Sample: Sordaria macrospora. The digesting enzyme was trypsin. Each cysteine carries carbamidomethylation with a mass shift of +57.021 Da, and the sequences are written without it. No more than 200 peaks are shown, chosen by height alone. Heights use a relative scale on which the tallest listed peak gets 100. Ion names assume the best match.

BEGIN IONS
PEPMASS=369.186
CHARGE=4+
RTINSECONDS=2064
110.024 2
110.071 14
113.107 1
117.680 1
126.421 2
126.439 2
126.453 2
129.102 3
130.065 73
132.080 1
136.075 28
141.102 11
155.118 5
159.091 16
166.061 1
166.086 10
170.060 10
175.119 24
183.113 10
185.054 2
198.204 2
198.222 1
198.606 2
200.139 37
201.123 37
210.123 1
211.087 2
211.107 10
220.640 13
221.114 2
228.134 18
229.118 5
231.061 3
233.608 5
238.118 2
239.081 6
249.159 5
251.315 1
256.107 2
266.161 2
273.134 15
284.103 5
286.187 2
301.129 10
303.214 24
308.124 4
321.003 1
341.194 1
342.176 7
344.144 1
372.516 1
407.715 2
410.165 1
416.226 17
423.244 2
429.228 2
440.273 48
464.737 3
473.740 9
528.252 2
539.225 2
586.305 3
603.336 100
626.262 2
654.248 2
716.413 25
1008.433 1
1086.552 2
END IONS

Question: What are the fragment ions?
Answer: 110.071 [H immonium] | 136.075 [Y immonium] | 159.091 [W immonium] | 175.119 [y(1)] | 200.139 [a(2)] | 201.123 [internal DI-CO] | 210.123 [b(2)-H2O] | 211.107 [b(2)-NH3] | 220.640 [y(3)^2] | 228.134 [b(2)] | 229.118 [internal DI] | 231.061 [internal DD] | 266.161 [internal HK] | 273.134 [internal NW-CO] | 286.187 [y(2)-NH3] | 301.129 [internal NW] | 303.214 [y(2)] | 342.176 [b(3)] | 344.144 [internal DDI] | 407.715 [y(6)-NH3^2] | 416.226 [y(6)^2] | 423.244 [y(3)-NH3] | 440.273 [y(3)] | 464.737 [y(7)-H2O^2] | 473.740 [y(7)^2] | 528.252 [b(4)] | 586.305 [y(4)-NH3] | 603.336 [y(4)] | 626.262 [b(5)-NH3] | 716.413 [y(5)]

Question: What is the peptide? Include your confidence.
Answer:
1) NINWDDIYHKR 99%

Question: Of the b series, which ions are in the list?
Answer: b2, b3 and b4.

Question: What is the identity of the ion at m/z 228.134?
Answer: m/z 228.134 = b(2); the first 2 residues (NI), charge 1+.

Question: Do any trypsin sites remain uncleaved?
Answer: The enzyme failed to cut after K10, giving a count of 1.

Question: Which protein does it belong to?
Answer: Protein kinase C-like (SMACR_04666, A0A8S8ZTD4), residues 1082 to 1092.